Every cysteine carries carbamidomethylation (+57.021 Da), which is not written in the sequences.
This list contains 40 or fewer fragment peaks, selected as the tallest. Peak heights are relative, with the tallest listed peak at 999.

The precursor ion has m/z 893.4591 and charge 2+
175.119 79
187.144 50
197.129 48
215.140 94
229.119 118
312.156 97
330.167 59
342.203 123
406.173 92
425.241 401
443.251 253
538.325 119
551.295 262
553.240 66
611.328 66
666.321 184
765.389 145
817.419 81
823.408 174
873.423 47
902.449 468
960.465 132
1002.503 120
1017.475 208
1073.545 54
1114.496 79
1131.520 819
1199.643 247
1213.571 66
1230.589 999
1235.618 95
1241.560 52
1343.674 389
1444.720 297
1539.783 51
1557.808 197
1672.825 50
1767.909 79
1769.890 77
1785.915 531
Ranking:
- LDLTIVNDHVDQTFR, 0.99
Modified residues: none
Molecular formula: C78H124N22O26
Share of listed intensity explained: 83%
Cleavages seen: 12 of 14
Peaks accounted for: 175.12 -> y1+, 551.30 -> y4+, 666.32 -> y5+, 765.39 -> y6+, 902.45 -> y7+, 1017.48 -> y8+, 1131.52 -> y9+, 1230.59 -> y10+, 1343.67 -> y11+, 1444.72 -> y12+, 1557.81 -> y13+, 1672.83 -> y14+, 229.12 -> b2+, 342.20 -> b3+, 443.25 -> b4+, 1235.62 -> b11+, 1114.50 -> y9-NH3+, 1213.57 -> y10-NH3+, 1539.78 -> y13-H2O+, 425.24 -> b4-H2O+, 538.33 -> b5-H2O+, 1785.92 -> p+, 187.14 -> int(LT-CO), 197.13 -> int(LT-H2O), 215.14 -> int(LT), 312.16 -> int(DLT-H2O), 330.17 -> int(DLT)

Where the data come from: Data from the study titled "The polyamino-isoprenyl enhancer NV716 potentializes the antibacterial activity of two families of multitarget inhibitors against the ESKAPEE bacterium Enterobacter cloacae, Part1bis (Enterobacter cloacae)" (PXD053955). The sample is from Enterobacter cloacae. Recorded for this sample: strain: ATCC 23355; material: cell lysate; extract: streptavidin enrichment of click-labelled proteins. The protein sample was treated with trypsin for digestion. The peptides were measured on Q Exactive Plus. The peak lists were processed by MaxQuant, which moves fragments of known charge to their 1+ m/z.